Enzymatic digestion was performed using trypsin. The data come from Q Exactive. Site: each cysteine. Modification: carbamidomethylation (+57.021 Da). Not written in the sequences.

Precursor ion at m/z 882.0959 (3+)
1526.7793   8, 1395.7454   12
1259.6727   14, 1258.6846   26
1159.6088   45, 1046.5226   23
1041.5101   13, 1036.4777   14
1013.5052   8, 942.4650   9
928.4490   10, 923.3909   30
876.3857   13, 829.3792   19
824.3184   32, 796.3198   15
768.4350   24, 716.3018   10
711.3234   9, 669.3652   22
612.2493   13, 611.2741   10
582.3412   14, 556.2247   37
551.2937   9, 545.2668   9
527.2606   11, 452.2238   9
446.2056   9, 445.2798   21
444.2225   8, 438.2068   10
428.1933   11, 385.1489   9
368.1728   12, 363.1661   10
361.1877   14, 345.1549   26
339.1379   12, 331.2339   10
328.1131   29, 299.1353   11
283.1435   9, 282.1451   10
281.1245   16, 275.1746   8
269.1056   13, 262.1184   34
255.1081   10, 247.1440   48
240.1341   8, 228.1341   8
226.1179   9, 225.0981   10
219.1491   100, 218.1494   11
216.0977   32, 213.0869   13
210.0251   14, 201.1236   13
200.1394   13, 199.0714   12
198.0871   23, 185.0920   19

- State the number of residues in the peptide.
  Peptide length = 23 residues.

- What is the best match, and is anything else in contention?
  1. VFNTTPDDLDMHVIYDVSHNIAK, probability 0.99

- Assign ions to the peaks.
  200.1394 (y2-H2O) | 201.1236 (y2-NH3) | 218.1494 (y2) | 219.1491 (a2) | 247.1440 (b2) | 328.1131 (internal-PDD) | 331.2339 (y3) | 345.1549 (internal-FNT-H2O) | 361.1877 (b3) | 363.1661 (internal-FNT) | 368.1728 (internal-MHV) | 438.2068 (internal-VSHN) | 444.2225 (b4-H2O) | 445.2798 (y4) | 452.2238 (internal-SHNI) | 545.2668 (b5-H2O) | 556.2247 (internal-PDDLD) | 582.3412 (y5) | 669.3652 (y6) | 768.4350 (y7) | 1041.5101 (y18^2) | 1046.5226 (y9) | 1159.6088 (y10) | 1258.6846 (y11) | 1395.7454 (y12) | 1526.7793 (y13)

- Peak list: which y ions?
  y2, y3, y4, y5, y6, y7, y9, y10, y11, y12, y13 and y18.

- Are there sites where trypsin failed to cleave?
  None present.

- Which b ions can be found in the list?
  b2 and b3.

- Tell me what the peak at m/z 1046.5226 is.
  The identity of the m/z 1046.5226 peak is y9: the last 9 residues (YDVSHNIAK), charge 1+.